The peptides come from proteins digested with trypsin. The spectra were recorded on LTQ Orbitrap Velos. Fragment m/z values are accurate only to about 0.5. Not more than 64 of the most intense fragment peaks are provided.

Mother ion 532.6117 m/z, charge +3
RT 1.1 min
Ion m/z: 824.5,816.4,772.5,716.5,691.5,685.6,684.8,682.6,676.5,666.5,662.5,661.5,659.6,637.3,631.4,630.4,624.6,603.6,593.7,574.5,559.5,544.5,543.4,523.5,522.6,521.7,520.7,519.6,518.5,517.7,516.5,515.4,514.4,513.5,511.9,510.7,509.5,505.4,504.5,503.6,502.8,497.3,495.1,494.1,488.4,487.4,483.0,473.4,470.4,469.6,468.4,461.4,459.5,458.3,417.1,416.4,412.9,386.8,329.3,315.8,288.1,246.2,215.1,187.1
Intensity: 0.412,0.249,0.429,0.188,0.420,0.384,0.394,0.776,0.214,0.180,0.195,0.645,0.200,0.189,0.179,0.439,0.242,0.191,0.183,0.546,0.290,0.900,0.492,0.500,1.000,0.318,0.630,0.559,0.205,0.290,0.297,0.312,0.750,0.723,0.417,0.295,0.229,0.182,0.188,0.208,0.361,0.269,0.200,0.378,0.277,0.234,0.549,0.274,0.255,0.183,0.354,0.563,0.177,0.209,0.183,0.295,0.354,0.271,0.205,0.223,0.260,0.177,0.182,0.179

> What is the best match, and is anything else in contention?
TINSQLDYSLNSLK [very strong]

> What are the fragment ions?
461.4 = y4 | 574.5 = y5 | 661.5 = y6 | 824.5 = y7 | 412.9 = y7++ | 470.4 = y8++ | 691.5 = y12++ | 215.1 = b2 | 329.3 = b3 | 416.4 = b4 | 544.5 = b5 | 772.5 = b7 | 386.8 = b7++ | 468.4 = b8++ | 511.9 = b9++ | 502.8 = b9-H2O++ | 559.5 = b10-H2O++ | 716.5 = b13-H2O++ | 662.5 = y6 iso1